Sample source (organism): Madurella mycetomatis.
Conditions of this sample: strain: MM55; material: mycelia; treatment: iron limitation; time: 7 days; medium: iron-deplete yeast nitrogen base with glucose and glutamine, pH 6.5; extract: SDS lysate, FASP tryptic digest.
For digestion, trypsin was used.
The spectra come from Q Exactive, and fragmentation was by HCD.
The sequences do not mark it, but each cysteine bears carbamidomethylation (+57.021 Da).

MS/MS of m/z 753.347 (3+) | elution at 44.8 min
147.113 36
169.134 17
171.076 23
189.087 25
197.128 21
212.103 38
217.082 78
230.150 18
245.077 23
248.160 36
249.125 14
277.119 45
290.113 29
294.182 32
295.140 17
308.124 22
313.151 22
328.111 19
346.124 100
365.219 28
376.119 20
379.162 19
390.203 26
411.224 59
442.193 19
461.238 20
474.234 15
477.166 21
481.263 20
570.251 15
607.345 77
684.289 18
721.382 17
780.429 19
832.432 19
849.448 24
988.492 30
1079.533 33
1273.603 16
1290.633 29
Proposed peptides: {"TDEMIGSYAPNTEQNPVYTK": "firm"}
Modified residues: none; Formula: C97H148N24O36S; Monoisotopic mass: 2257.0209 Da; Share of listed intensity explained: 76%; Cleavages seen: 11 of 19; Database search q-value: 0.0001; From protein: Rho GDP-dissociation inhibitor (MMYC01_201583, A0A175WCD7); Residues: 137-156; Protein's organism: Madurella mycetomatis; Precursor neutral mass: 2257.019 Da; Residues the ladder does not order: T1-D2, I5-A9, P10-N11, T12-E13, P16-V17
Matched peaks: y1 at 147.113, PV-CO internal at 169.134, a2 at 189.087, PV internal at 197.128, PN internal at 212.103, b2 at 217.082, y2-H2O at 230.150, DE internal at 245.077, y2 at 248.160, GSY-H2O internal at 290.113, PNT-H2O internal at 295.140, GSY internal at 308.124, PNT internal at 313.151, b3-H2O at 328.111, b3 at 346.124, DEM internal at 376.119, GSYA internal at 379.162, y3 at 411.224, PNTE internal at 442.193, PVYT internal at 461.238, NPVY internal at 474.234, b4 at 477.166, PNTEQ internal at 570.251, y5 at 607.345, y6 at 721.382, y7 at 849.448, y9 at 1079.533, y11-NH3 at 1273.603, y11 at 1290.633